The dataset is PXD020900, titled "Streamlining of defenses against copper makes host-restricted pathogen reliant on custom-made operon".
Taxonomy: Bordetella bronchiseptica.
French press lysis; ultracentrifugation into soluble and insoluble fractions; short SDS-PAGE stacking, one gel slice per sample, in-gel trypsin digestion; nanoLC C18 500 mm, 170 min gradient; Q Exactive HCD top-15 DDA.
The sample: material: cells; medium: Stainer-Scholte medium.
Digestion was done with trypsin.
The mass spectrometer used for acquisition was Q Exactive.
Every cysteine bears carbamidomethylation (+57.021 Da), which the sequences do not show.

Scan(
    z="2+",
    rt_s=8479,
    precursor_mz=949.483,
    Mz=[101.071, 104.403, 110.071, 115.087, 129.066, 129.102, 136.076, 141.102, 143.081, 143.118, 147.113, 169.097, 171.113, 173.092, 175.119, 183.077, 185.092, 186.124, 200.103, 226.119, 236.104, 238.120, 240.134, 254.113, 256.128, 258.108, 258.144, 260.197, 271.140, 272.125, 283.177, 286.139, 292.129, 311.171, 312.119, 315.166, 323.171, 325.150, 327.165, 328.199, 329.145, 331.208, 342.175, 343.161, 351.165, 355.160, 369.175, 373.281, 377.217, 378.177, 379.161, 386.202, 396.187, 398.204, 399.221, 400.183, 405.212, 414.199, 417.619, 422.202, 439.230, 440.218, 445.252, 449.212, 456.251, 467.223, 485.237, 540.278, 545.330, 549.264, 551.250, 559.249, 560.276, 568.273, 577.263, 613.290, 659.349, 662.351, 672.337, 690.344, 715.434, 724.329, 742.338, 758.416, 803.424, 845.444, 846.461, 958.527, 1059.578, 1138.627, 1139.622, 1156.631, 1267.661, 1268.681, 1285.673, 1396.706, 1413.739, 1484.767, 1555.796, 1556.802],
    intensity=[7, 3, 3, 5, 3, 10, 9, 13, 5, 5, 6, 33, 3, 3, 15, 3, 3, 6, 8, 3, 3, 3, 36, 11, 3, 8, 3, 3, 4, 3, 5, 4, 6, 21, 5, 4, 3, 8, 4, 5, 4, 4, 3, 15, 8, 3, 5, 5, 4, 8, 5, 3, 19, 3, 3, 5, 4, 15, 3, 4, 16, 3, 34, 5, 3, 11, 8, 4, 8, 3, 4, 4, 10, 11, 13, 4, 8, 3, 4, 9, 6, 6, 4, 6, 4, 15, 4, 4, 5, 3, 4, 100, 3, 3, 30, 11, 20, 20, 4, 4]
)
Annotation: 175.119 -> y1 +R | 331.208 -> y3 +GV | 445.252 -> y4 +N | 560.276 -> y5 +D | 659.349 -> y6 +V | 758.416 -> y7 +V | 845.444 -> y8 +S | 958.527 -> y9 +L | 1059.578 -> y10 +T | 1156.631 -> y11 +P | 1285.673 -> y12 +E | 1413.739 -> y13 +Q | 1484.767 -> y14 +A | 1555.796 -> y15 +A | 272.125 -> b3 +SSP | 343.161 -> b4 +A | 414.199 -> b5 +A | 485.237 -> b6 +A | 613.290 -> b7 +Q | 742.338 -> b8 +E | 1138.627 -> y11-H2O | 1139.622 -> y11-NH3 | 1267.661 -> y12-H2O | 1396.706 -> y13-NH3 | 254.113 -> b3-H2O | 325.150 -> b4-H2O | 396.187 -> b5-H2O | 467.223 -> b6-H2O | 724.329 -> b8-H2O | 315.166 -> a4 | 386.202 -> a5 | 115.087 -> int AA-CO | 141.102 -> int PA-CO | 143.081 -> int AA | 169.097 -> int PA | 185.092 -> int SP | 200.103 -> int AQ | 238.120 -> int SPA-H2O | 240.134 -> int PAA | 256.128 -> int SPA | 258.108 -> int QE | 271.140 -> int AAQ | 311.171 -> int PAAA | 327.165 -> int SPAA | 329.145 -> int AQE | 342.175 -> int AAAQ | 355.160 -> int QEP | 399.221 -> int PTLS | 400.183 -> int AAQE | 439.230 -> int PAAAQ | 568.273 -> int PAAAQE | 101.071 -> imm(Q) | 1556.802 -> y15 isotope
What it could be:
  SSPAAAQEPTLSVVDNGVR, 0.99
Calculated mass: 1896.9541 Da; Matched intensity: 73%; Bonds covered: 15 of 18; From protein: Ribonucleoside-diphosphate reductase (L490_4198, A0ABR4RHX3); Precursor neutral mass: 1896.951 Da